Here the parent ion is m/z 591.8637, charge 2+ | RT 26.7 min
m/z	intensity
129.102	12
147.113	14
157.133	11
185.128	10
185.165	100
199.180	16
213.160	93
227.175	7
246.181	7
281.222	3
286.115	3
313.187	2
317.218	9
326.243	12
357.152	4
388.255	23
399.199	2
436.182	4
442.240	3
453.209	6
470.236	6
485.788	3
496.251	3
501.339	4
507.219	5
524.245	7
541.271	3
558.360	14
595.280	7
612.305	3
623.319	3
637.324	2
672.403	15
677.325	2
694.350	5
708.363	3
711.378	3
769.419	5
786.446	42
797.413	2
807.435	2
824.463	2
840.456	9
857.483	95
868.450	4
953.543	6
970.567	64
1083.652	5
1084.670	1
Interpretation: VLIANNGIAAVK [0.99]
Chemical formula: C53H95N15O15 | Calculated mass: 1181.7132 Da | Mass error: -0.3 ppm | Share of listed intensity explained: 88% | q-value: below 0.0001 | Neutral mass: 1181.713 Da | Order taken from the database: none
Fragment matches: y1-H2O 129.102, y1 147.113, int IA-CO 157.133, int IA 185.128, a2 185.165, int LI-CO 199.180, b2 213.160, int LI 227.175, y2 246.181, int NNG 286.115, int GIAA 313.187, y3 317.218, b3 326.243, int ANNG 357.152, y4 388.255, int NNGI 399.199, y10++ 485.788, y5 501.339, y6 558.360, y7 672.403, y8-NH3 769.419, y8 786.446, y9-NH3 840.456, y9 857.483, y10-NH3 953.543, y10 970.567, y11 1083.652

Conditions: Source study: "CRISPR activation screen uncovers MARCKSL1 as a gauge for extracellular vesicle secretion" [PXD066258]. The origin of the sample is Homo sapiens. The peptides result from digestion with trypsin. Fragmentation was done with HCD.